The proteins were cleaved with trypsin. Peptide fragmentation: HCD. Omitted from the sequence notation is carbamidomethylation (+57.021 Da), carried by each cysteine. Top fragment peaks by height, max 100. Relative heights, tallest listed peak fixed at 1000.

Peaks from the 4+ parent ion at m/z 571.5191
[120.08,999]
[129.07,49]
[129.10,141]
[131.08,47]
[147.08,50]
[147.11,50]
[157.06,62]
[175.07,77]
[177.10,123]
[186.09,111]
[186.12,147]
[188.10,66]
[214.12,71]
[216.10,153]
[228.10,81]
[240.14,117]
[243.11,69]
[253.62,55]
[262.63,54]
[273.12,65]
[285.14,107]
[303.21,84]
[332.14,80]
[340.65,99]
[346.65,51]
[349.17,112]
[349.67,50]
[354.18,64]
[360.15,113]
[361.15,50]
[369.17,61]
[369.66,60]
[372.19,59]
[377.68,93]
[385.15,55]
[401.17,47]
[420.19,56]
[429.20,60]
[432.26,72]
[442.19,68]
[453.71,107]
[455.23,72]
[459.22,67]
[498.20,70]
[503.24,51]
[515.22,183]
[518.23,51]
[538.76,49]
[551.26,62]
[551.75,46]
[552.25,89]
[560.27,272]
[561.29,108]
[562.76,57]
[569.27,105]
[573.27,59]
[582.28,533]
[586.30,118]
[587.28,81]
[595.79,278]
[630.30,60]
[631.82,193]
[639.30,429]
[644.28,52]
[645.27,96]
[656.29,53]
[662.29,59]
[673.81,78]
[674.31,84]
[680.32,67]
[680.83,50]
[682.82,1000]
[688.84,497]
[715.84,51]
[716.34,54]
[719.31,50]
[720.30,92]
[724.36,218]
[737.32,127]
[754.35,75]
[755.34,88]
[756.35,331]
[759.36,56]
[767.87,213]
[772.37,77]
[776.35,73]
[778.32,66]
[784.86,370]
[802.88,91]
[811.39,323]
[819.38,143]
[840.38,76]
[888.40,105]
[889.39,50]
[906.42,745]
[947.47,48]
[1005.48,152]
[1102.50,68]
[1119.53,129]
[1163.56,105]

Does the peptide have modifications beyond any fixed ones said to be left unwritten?
No.

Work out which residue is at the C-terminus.
It is lysine (K).

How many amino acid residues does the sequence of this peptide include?
20 residues long.

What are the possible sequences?
1. EKNTNQGFSSANVSEEEERK [firm, 99%]

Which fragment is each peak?
y1 = 147.11, y2 = 303.21, y3 = 432.26, y4 = 561.29, y6 = 819.38, y7 = 906.42, y7²⁺ = 453.71, y8 = 1005.48, y8²⁺ = 503.24, y9 = 1119.53, y9²⁺ = 560.27, y10²⁺ = 595.79, y11²⁺ = 639.30, y12²⁺ = 682.82, y13²⁺ = 756.35, y14²⁺ = 784.86, b3 = 372.19, b5 = 587.28, b7 = 772.37, y1-H2O = 129.10, y7-H2O = 888.40, y7-NH3 = 889.39, y9-NH3 = 1102.50, y9-H2O²⁺ = 551.26, y9-NH3²⁺ = 551.75, y11-H2O²⁺ = 630.30, y12-H2O²⁺ = 673.81, y12-NH3²⁺ = 674.31, y14-NH3²⁺ = 776.35, y15-NH3²⁺ = 840.38, b2-H2O = 240.14, b3-H2O = 354.18, b4-H2O = 455.23, b5-H2O = 569.27, b5-H2O²⁺ = 285.14, b6-H2O²⁺ = 349.17, b7-H2O = 754.35, b7-NH3 = 755.34, b7-H2O²⁺ = 377.68, b13-H2O²⁺ = 680.32, int(SS-CO) = 147.08, int(SS-H2O) = 157.06, int(SS) = 175.07, int(QG) = 186.09, int(NV-CO) = 186.12, int(NT-CO) = 188.10, int(NV) = 214.12, int(NT) = 216.10, int(NQ) = 243.11, int(SAN) = 273.12, int(SSAN) = 360.15, int(QGFS) = 420.19, Imm-F = 120.08

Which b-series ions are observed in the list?
b3, b5 and b7.

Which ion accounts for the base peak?
m/z 682.82 is identified as y12²⁺, representing the last 12 residues (SSANVSEEEERK), charge 2+.

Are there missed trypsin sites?
2 left uncut: after K2 and R19.

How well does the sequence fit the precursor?
From the calculated m/z, 571.5176, an error of +2.7 ppm follows.